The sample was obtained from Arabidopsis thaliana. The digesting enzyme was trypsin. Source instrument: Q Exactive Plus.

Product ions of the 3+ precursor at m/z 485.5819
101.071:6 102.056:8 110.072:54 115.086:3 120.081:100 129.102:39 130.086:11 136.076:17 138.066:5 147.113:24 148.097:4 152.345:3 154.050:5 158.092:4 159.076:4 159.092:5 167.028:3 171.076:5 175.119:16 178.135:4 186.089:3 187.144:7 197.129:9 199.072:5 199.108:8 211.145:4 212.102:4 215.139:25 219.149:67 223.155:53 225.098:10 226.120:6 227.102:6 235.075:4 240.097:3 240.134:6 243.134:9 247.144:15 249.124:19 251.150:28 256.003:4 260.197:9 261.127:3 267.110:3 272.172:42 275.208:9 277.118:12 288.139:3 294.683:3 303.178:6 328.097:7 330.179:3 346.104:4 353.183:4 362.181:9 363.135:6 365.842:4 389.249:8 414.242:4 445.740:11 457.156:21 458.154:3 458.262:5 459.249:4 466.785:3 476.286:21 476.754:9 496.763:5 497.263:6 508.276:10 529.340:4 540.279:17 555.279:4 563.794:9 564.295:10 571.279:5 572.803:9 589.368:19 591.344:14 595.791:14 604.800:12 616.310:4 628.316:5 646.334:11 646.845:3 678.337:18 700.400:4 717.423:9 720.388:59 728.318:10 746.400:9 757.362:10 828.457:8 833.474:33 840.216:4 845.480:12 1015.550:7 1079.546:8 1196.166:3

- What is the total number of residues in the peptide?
  The peptide is 12 residues long.

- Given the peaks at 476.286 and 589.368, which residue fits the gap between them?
  The residue mass of leucine or isoleucine (L/I) is 113.084, which matches the gap of 113.082.

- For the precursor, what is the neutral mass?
  Mass (neutral) 1453.724 Da, computed as (m/z − 1.00728) × 3.

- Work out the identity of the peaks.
  147.113 (y1 +K), 275.208 (y2 +K), 389.249 (y3 +N), 476.286 (y4 +S), 589.368 (y5 +L), 717.423 (y6 +Q), 845.480 (y7 +Q), 496.763 (y8++ +M(ox)), 1079.546 (y9 +S), 540.279 (y9++), 604.800 (y10++ +E), 678.337 (y11++ +F), 247.144 (b2 +VF), 129.102 (y1-H2O), 130.086 (y1-NH3), 459.249 (y4-NH3), 700.400 (y6-NH3), 828.457 (y7-NH3), 414.242 (y7-H2O++), 1015.550 (y9-CH4SO), 508.276 (y9-CH4SO++), 572.803 (y10-CH4SO++), 595.791 (y10-H2O++), 646.334 (y11-CH4SO++), 219.149 (a2), 330.179 (int. SNK), 363.135 (int. SM(ox)Q), 101.071 (Imm-Q), 102.056 (Imm-E), 120.081 (Imm-F)

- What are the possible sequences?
  VFESM(ox)QQLSNKK (very strong)